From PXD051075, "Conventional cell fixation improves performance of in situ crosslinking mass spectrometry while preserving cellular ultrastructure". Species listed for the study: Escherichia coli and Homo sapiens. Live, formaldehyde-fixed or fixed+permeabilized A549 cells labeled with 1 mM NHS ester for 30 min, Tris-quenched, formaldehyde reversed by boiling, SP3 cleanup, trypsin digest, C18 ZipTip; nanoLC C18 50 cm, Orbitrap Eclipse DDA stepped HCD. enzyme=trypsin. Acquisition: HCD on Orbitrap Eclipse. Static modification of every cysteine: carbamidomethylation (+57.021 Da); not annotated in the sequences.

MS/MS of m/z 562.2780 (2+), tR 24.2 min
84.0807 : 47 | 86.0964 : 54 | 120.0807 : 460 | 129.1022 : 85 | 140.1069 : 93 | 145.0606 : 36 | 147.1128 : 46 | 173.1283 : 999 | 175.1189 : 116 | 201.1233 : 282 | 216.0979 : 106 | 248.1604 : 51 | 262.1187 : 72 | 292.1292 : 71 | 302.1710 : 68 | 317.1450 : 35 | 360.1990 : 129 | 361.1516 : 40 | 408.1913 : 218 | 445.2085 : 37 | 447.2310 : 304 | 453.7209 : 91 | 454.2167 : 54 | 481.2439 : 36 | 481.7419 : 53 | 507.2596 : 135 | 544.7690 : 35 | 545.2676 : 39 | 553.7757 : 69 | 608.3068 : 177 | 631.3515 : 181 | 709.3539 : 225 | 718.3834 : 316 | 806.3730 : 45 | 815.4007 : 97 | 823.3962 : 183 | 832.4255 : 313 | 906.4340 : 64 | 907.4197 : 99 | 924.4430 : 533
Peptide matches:
  SGFNSK[Propionyl]SGQR - very likely
Modifications: propionylation on K6; Formula: C46H74N16O17; Calculated monoisotopic mass: 1122.5418 Da; Precursor mass error: -0.3 ppm; Intensity explained: 35%; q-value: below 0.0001; Protein's organism: Homo sapiens; Observed mass: 1122.541 Da
Labelled peaks: 120.0807: immonium F; 145.0606: b_2; 175.1189: y_1; 292.1292: b_3; 360.1990: y_3; 447.2310: y_4; 481.2439: y_8-H2O 2+; 481.7419: y_8-NH3 2+; 631.3515: y_5; 718.3834: y_6; 815.4007: y_7-NH3; 832.4255: y_7